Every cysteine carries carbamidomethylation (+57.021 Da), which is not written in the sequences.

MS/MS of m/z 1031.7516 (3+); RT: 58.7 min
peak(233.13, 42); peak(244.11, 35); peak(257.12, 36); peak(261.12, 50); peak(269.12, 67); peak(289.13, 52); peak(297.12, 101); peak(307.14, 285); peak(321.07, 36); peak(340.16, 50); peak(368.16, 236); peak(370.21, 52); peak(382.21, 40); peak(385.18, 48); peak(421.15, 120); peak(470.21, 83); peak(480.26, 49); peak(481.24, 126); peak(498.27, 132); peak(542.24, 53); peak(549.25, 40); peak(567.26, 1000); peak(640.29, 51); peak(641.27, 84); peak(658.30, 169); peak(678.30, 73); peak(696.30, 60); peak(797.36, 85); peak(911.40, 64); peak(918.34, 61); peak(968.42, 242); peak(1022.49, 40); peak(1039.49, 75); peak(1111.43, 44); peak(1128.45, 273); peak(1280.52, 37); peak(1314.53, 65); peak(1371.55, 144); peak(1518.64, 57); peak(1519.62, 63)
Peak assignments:
567.26	y4
307.14	y2
1128.45	y9
968.42	y8
368.16	b5-NH3
658.30	b7
1371.55	y11
498.27	b6
481.24	b6-NH3
421.15	PYC internal
297.12	b4-NH3
797.36	y6
641.27	b7-NH3
470.21	y3
1039.49	b11
678.30	y5-H2O
269.12	PNG internal
1314.53	y10
911.40	y7
696.30	y5
542.24	PNGLC internal
289.13	y2-H2O
640.29	b7-H2O
261.12	PY internal
480.26	b6-H2O
385.18	b5
1111.43	y9-NH3
233.13	PY-CO internal
549.25	y4-H2O
382.21	PNGL internal
257.12	b3
321.07	CC internal
244.11	GW internal
Possible peptides: {"QAGGALCPNGLCCSEFGWCGNTEPYCK": "high"}
Mods: only the fixed ones | Elemental formula: C128H189N37O43S5 | Error: -0.4 ppm | Share of listed intensity explained: 92% | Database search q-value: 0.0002 | Observed mass: 3092.233 Da | Residues the ladder does not order: Q1-G3, G4-A5, P8-L11, C12-F16, C26-K27

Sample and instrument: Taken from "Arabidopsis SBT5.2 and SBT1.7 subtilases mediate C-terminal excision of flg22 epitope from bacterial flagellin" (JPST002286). The sample: organism: Arabidopsis thaliana; strain: Columbia; material: submerged culture medium; genotype: wild type; medium: B5 liquid medium with 1% sucrose; extract: Lys-C/trypsin digest. Enzyme: trypsin. Fragmentation: HCD; instrument: Q Exactive.